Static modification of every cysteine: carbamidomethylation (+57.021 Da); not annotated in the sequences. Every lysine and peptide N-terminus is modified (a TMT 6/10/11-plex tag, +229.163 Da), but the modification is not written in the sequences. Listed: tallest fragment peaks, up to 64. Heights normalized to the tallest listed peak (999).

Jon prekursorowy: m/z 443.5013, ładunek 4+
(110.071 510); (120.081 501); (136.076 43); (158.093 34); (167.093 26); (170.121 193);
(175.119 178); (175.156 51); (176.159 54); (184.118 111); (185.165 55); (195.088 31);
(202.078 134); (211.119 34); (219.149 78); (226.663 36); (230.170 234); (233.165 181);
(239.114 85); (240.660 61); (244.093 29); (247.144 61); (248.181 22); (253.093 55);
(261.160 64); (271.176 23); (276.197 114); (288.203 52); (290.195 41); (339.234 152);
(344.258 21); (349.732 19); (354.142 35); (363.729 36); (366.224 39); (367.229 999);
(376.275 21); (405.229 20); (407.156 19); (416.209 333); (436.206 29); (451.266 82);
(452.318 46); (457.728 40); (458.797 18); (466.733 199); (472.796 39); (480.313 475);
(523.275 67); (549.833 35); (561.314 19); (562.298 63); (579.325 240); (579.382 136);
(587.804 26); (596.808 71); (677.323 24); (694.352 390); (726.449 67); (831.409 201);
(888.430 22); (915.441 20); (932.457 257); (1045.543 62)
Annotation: 175.119 (y1 +R), 288.203 (y2 +L), 451.266 (y3 +Y), 579.325 (y4 +Q), 694.352 (y5 +D), 831.409 (y6 +H), 416.209 (y6^2), 932.457 (y7 +T), 466.733 (y7^2), 1045.543 (y8 +L), 523.275 (y8^2), 596.808 (y9^2 +F), 367.229 (b1 +H), 184.118 (b1^2), 480.313 (b2 +L), 240.660 (b2^2), 579.382 (b3 +V), 290.195 (b3^2), 726.449 (b4 +F), 363.729 (b4^2), 158.093 (y1-NH3), 271.176 (y2-NH3), 561.314 (y4-H2O), 562.298 (y4-NH3), 677.323 (y5-NH3), 457.728 (y7-H2O^2), 587.804 (y9-H2O^2), 339.234 (a1), 452.318 (a2), 211.119 (int(TH-CO)), 219.149 (int(VF-CO)), 233.165 (int(FL-CO)), 239.114 (int(TH)), 244.093 (int(DQ)), 247.144 (int(VF)), 253.093 (int(HD)), 261.160 (int(FL)), 354.142 (int(THD)), 407.156 (int(DQY)), 110.071 (immonium H), 120.081 (immonium F), 136.076 (immonium Y), 230.170 (whole tag)
Matches: {"HLVFLTHDQYLR": "very high"}
Modified residues: only the fixed ones
Molecular formula: C80[13C]4H128N21[15N]O20
Monoisotopic mass: 1769.9780 Da
Explained intensity: 87%
Bond coverage: 11 of 11
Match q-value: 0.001
Precursor neutral mass: 1769.976 Da

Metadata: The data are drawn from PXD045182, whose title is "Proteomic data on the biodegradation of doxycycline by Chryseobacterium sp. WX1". Sample source (organism): Chryseobacterium sp. P567. Cells lysed in 8 M urea/1% SDS with sonication, BCA quantified, reduced, alkylated, digested; peptides TMT-labelled, pooled, fractionated by high-pH C18 UPLC; fractions analysed on Orbitrap Exploris 480. The proteins were cleaved with trypsin. Spectra were recorded on Orbitrap Exploris 480 using HCD fragmentation.